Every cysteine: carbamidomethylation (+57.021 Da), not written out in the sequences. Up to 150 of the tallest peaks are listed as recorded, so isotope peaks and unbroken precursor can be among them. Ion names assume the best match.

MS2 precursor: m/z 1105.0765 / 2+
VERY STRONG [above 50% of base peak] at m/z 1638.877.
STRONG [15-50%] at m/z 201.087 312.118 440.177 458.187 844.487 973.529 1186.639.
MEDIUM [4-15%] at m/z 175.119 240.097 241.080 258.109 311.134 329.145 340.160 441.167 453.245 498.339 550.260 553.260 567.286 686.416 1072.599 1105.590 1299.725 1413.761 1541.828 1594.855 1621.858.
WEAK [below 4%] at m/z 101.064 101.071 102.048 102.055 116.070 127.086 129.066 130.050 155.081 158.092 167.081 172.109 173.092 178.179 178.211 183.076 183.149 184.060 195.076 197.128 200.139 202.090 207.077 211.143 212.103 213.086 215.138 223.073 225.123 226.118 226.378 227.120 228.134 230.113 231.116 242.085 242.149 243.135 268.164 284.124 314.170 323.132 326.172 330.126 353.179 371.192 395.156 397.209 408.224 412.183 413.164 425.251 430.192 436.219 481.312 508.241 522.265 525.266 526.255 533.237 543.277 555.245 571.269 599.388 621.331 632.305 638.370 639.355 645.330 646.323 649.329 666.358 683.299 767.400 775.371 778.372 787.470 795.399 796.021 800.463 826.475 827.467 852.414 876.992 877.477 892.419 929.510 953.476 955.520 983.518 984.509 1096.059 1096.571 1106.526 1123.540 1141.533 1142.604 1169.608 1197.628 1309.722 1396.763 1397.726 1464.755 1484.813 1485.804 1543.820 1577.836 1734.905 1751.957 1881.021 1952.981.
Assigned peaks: 1638.877 = y16; 440.177 = b4-18; 458.187 = b4; 844.487 = y8; 973.529 = y9; 201.087 = int. EA; 1186.639 = y11; 312.118 = b3-17; 258.109 = b2; 1621.858 = y16-17; 498.339 = y4; 329.145 = b3; 1413.761 = y13; 1072.599 = y10; 553.260 = b5-18; 1299.725 = y12; 340.160 = int. PGAN; 240.097 = b2-18; 1541.828 = y15; 453.245 = int. PGANL; 311.134 = b3-18; 241.080 = b2-17; 175.119 = y1; 686.416 = y6; 567.286 = int. PGANLN; 102.055 = imm(E); 330.126 = int. EAE; 230.113 = a2; 1751.957 = y17; 481.312 = y4-17; 543.277 = a5; 599.388 = y5; 226.118 = int. PGA; 571.269 = b5; 1169.608 = y11-17; 787.470 = y7; 101.071 = a1; 155.081 = int. PG; 314.170 = int. AEI; 268.164 = int. IPG; 955.520 = y9-18; 1484.813 = y14; 430.192 = a4; 1096.571 = p-17^2; 778.372 = b8-18; 1485.804 = y14 isotope; 397.209 = int. EIPG; 202.090 = int. EA isotope; 173.092 = int. EA-28; 1881.021 = y18; 183.076 = int. EA-18; 243.135 = int. EI; 129.066 = int. GA; 211.143 = int. IP; 228.134 = int. NL; 827.467 = y8-17; 826.475 = y8-18; 215.138 = int. EI-28; 225.123 = int. EI-18; 1096.059 = p-18^2; 183.149 = int. IP-28; 158.092 = y1-17; 227.120 = int. PGA isotope; 892.419 = b9-18; 231.116 = a2 isotope; 127.086 = int. PG-28; 242.085 = b2-17 isotope; 200.139 = int. NL-28
Proposed sequence: QEAEIPGANLNVEGTSTPLLR
Match confidence: secure
PTMs: none
Molecular formula: C94H157N27O34
Monoisotopic mass: 2208.1386 Da
Precursor mass error: -0.1 ppm
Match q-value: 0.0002
Neutral mass: 2208.138 Da

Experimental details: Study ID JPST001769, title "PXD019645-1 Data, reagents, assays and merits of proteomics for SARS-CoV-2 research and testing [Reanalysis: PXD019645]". The data also served to build spectral libraries for DIA and PRM assays of SARS-CoV-2 proteins. The sample was digested using trypsin. For these measurements the instrument was Orbitrap Fusion Lumos.